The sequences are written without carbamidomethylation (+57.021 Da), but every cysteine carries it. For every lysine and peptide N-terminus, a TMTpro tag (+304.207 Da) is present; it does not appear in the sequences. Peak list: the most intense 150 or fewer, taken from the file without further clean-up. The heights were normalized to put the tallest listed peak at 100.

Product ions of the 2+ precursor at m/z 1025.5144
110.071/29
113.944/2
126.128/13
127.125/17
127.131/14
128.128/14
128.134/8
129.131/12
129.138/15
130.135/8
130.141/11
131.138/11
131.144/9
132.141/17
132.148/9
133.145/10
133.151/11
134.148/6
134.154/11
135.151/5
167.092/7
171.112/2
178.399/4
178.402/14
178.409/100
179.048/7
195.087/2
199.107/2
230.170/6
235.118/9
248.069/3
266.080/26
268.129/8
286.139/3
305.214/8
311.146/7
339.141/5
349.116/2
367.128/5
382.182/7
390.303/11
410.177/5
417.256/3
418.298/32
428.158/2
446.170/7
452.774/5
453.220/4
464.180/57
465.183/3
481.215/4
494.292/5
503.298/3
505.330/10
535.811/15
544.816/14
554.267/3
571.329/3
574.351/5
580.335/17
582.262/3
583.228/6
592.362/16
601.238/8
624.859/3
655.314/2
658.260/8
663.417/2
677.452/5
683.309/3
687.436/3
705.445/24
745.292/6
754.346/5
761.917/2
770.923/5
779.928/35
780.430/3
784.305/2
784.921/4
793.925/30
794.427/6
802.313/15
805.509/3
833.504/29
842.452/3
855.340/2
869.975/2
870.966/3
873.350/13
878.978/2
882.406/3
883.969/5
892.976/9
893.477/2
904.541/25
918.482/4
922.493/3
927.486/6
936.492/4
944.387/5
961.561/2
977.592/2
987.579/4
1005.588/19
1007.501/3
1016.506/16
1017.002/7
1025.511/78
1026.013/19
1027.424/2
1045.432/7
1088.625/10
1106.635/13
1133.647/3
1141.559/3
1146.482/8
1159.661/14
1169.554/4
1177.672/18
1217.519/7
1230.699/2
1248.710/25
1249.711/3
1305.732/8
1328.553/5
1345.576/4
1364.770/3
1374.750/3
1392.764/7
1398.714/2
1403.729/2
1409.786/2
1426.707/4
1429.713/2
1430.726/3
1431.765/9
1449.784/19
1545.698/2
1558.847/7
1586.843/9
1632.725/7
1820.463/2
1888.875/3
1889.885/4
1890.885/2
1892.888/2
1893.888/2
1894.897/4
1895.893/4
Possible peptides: {"ISSIQATTAAGSGHPTSC": 0.99}
Mods: only the fixed ones; Calculated mass: 2049.0122 Da; Error: +1.0 ppm; Intensity explained: 74%; Bond coverage: 17 of 17; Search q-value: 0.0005; Source protein: Transketolase (TKT, P29401); Residues: 24-41; Taxon: Homo sapiens; Peptide ends: one end was not made by the enzyme; Order not fixed by the main ion series: none
Fragment annotation: 179.048 (y1 +C), 266.080 (y2 +S), 367.128 (y3 +T), 464.180 (y4 +P), 601.238 (y5 +H), 658.260 (y6 +G), 745.292 (y7 +S), 802.313 (y8 +G), 873.350 (y9 +A), 944.387 (y10 +A), 1045.432 (y11 +T), 1146.482 (y12 +T), 1217.519 (y13 +A), 1345.576 (y14 +Q), 1545.698 (y16 +SI), 1632.725 (y17 +S), 418.298 (b1 +I), 505.330 (b2 +S), 592.362 (b3 +S), 705.445 (b4 +I), 833.504 (b5 +Q), 904.541 (b6 +A), 1005.588 (b7 +T), 1106.635 (b8 +T), 1177.672 (b9 +A), 1248.710 (b10 +A), 1305.732 (b11 +G), 1392.764 (b12 +S), 1449.784 (b13 +G), 1586.843 (b14 +H), 793.925 (b14²⁺), 842.452 (b15²⁺ +P), 892.976 (b16²⁺ +T), 936.492 (b17²⁺ +S), 248.069 (y2-H2O), 349.116 (y3-H2O), 446.170 (y4-H2O), 583.228 (y5-H2O), 784.305 (y8-H2O), 855.340 (y9-H2O), 1027.424 (y11-H2O), 1328.553 (y14-NH3), 574.351 (b3-H2O), 687.436 (b4-H2O), 987.579 (b7-H2O), 1088.625 (b8-H2O), 1159.661 (b9-H2O), 1230.699 (b10-H2O), 1374.750 (b12-H2O), 1431.765 (b13-H2O), 784.921 (b14-H2O²⁺), 883.969 (b16-H2O²⁺), 927.486 (b17-H2O²⁺), 390.303 (a1), 677.452 (a4), 805.509 (a5), 977.592 (a7), 1364.770 (a12), 1558.847 (a14), 1016.506 (parent-H2O²⁺), 1025.511 (parent²⁺), 167.092 (int GH-CO), 171.112 (int PT-CO), 195.087 (int GH), 199.107 (int PT), 235.118 (int HP), 268.129 (int PTS-H2O), 286.139 (int PTS), 339.141 (int GSGH), 110.071 (Imm-H), 305.214 (tag ion), 126.128 (reporter ion), 127.125 (reporter ion), 127.131 (reporter ion), 128.128 (reporter ion), 128.134 (reporter ion), 129.131 (reporter ion), 129.138 (reporter ion), 130.135 (reporter ion), 130.141 (reporter ion), 131.138 (reporter ion), 131.144 (reporter ion), 132.141 (reporter ion), 132.148 (reporter ion), 133.145 (reporter ion), 133.151 (reporter ion), 134.148 (reporter ion), 134.154 (reporter ion), 135.151 (reporter ion), 465.183 (y4 13C), 794.427 (b14²⁺ 13C), 893.477 (b16²⁺ 13C), 1017.002 (parent-H2O²⁺ 13C), 1026.013 (parent²⁺ 13C), 1249.711 (b10 13C)

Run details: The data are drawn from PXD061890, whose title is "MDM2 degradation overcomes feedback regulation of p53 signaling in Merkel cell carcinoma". Taxon: Homo sapiens. The peptides result from digestion with trypsin. Fragmentation was carried out by HCD, with Orbitrap Fusion Lumos as the instrument.